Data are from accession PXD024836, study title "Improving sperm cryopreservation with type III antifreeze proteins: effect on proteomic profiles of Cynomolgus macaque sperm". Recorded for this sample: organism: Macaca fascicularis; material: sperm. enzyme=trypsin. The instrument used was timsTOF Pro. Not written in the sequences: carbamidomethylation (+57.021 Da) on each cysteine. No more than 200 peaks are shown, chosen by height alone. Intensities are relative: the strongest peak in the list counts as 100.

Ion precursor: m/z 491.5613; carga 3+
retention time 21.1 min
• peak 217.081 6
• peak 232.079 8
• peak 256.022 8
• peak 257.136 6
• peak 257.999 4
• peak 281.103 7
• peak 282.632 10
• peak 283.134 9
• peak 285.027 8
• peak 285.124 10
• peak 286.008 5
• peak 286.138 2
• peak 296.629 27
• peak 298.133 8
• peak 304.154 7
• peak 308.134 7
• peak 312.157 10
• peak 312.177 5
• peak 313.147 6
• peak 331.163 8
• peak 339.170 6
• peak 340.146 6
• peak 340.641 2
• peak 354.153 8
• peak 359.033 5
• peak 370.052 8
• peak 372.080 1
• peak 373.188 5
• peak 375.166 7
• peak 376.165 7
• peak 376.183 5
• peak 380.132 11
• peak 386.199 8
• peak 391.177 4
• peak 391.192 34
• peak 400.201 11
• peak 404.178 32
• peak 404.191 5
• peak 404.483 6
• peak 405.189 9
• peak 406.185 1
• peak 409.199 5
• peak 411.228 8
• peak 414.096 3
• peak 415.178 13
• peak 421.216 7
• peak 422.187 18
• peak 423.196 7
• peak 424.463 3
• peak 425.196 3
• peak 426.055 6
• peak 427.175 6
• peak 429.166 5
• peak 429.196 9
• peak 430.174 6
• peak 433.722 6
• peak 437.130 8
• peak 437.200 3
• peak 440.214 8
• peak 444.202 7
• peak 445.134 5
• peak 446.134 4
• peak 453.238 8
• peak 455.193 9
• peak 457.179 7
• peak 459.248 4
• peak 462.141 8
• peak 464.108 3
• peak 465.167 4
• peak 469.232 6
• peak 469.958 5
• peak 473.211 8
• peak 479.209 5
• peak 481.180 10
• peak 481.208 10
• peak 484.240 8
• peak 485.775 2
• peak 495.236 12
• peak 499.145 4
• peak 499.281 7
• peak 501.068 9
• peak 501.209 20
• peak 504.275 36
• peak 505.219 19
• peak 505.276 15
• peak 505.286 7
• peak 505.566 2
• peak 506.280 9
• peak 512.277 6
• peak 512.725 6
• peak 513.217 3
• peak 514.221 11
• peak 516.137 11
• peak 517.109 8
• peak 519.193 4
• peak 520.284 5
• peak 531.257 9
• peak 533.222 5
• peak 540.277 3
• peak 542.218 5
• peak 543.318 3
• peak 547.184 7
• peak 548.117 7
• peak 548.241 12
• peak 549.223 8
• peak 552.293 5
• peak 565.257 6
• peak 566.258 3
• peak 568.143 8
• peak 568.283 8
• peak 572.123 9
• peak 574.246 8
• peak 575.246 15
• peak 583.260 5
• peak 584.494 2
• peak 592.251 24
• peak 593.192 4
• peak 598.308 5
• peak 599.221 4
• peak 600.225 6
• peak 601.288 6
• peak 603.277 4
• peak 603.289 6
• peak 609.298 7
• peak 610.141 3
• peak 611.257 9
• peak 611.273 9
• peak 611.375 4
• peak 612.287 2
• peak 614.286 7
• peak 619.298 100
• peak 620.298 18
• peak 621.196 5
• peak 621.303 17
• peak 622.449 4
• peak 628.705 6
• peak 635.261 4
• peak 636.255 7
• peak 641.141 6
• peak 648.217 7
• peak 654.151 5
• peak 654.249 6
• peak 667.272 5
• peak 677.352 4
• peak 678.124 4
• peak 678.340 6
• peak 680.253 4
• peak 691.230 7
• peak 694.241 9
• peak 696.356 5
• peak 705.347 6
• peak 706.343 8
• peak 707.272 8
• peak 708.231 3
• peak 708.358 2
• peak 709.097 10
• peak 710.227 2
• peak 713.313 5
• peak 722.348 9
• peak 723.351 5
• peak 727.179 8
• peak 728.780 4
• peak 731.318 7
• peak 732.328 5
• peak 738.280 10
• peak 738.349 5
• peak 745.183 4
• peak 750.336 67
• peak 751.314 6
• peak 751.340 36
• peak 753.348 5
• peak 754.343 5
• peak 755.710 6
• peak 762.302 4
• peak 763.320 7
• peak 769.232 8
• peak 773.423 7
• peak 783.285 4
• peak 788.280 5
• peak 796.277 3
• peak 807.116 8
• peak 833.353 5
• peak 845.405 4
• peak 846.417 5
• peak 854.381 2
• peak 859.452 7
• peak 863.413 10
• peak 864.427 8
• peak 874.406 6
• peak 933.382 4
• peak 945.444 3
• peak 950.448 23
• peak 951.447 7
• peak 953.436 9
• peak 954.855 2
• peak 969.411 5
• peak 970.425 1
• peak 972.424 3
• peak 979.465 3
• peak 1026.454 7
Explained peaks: 304.154 (y2+ +ER); 391.192 (y3+ +S); 504.275 (y4+ +L); 619.298 (y5+ +D); 750.336 (y6+ +M); 863.413 (y7+ +I); 950.448 (y8+ +S); 422.187 (b3+ +HFH); 854.381 (b7+); 969.411 (b8+ +D); 601.288 (y5-H2O+); 845.405 (y7-H2O+); 404.178 (b3-H2O+); 505.219 (b4-H2O+); 592.251 (b5-H2O+); 296.629 (b5-H2O++); 705.347 (b6-H2O+); 257.136 (a2+); 473.211 (internal-FHTS); 505.276 (y4+ M+1); 506.280 (y4+ M+2); 620.298 (y5+ M+1); 751.340 (y6+ M+1); 951.447 (y8+ M+1)
Putative peptide: HFHTSIMDLSER
ID confidence: probable
PTMs: none
Formula: C63H97N19O20S
Monoisotopic mass: 1471.6878 Da
Mass error: -17.4 ppm
Intensity explained: 32%
Backbone bonds with an ion: 8 of 11
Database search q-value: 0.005
Measured neutral mass: 1471.662 Da
Order not shown by the fragments: H1-H3, E11-R12